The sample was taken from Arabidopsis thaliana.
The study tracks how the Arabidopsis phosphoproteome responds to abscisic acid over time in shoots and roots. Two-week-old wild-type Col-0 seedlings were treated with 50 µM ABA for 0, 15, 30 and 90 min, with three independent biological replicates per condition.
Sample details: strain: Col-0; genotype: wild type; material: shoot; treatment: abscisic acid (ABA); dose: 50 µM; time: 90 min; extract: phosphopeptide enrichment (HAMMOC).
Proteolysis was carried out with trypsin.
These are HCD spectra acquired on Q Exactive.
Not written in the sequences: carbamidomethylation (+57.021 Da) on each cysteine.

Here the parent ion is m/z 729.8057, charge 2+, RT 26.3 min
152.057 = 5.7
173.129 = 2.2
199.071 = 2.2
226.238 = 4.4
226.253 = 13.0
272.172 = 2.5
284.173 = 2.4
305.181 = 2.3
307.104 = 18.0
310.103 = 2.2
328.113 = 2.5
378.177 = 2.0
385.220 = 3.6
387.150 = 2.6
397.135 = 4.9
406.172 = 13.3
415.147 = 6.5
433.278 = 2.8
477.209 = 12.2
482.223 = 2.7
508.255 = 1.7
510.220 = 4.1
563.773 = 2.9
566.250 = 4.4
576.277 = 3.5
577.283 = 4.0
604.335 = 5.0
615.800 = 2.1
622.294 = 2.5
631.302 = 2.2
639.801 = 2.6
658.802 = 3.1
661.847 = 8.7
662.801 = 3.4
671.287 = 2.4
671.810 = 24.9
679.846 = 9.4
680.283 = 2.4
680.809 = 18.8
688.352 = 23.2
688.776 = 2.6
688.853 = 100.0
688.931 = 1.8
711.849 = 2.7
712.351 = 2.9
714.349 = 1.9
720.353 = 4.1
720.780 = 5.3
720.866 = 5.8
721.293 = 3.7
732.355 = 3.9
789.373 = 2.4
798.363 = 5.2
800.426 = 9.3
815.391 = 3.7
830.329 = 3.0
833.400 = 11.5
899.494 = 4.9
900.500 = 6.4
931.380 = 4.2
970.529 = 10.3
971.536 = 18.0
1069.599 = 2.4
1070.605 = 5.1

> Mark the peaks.
m/z 305.181: y3 +SAK
m/z 433.278: y4 +K
m/z 830.329: y7 +S(+79.97)DD
m/z 931.380: y8 +T
m/z 566.250: y10²⁺ +SI
m/z 199.071: b2 +(-17.03)-QS
m/z 328.113: b3 +E
m/z 415.147: b4 +S
m/z 732.355: y7-H3PO4
m/z 833.400: y8-H3PO4
m/z 310.103: b3-H2O
m/z 397.135: b4-H2O
m/z 510.220: b5-H2O
m/z 387.150: a4
m/z 680.809: precursor-H3PO4²⁺
m/z 721.293: precursor-NH3²⁺

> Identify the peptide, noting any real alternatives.
(-17.03)-QSESITS(+79.97)DDKSAK
Probability: 95%
Runners-up: none

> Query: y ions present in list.
y3, y4, y7, y8 and y10.